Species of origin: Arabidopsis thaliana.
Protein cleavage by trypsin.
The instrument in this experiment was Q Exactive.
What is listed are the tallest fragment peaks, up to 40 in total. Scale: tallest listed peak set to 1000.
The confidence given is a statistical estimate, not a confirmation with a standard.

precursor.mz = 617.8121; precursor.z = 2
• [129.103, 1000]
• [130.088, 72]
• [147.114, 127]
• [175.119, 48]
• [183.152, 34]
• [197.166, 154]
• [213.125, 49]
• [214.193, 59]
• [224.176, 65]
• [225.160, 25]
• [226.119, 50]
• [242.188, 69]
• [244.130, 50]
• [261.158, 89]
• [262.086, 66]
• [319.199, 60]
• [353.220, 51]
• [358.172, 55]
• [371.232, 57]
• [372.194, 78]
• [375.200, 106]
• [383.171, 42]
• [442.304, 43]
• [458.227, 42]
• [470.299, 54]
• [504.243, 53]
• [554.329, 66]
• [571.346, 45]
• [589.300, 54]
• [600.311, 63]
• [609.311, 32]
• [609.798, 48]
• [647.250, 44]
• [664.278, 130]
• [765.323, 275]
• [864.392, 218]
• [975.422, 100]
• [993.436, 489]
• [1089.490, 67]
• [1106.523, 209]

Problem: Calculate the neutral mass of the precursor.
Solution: (m/z − 1.00728) × 2 = 1233.610 Da.

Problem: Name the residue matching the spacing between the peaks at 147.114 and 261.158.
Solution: Here the gap is 114.044, a match for asparagine (N) with its residue mass of 114.043.

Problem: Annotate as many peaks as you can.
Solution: 147.11: y1 +K, 261.16: y2 +N, 375.20: y3 +N, 504.24: y4 +E, 664.28: y5 +C[+57.0215], 765.32: y6 +T, 383.17: y6 2+, 864.39: y7 +V, 993.44: y8 +E, 1106.52: y9 +I, 242.19: b2 +KI, 371.23: b3 +E, 470.30: b4 +V, 571.35: b5 +T, 129.10: y1-H2O, 130.09: y1-NH3, 244.13: y2-NH3, 358.17: y3-NH3, 647.25: y5-NH3, 975.42: y8-H2O, 1089.49: y9-NH3, 224.18: b2-H2O, 225.16: b2-NH3, 353.22: b3-H2O, 554.33: b5-NH3, 214.19: a2, 442.30: a4, 262.09: int(TC[+57.0215])

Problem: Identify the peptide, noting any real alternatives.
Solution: KIEVTC[+57.0215]ENNK - secure, 99%

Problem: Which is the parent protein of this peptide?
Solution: Clathrin light chain 2 (CLC2, O04209), residues 130 to 139; number of other genes with the same peptide: 1.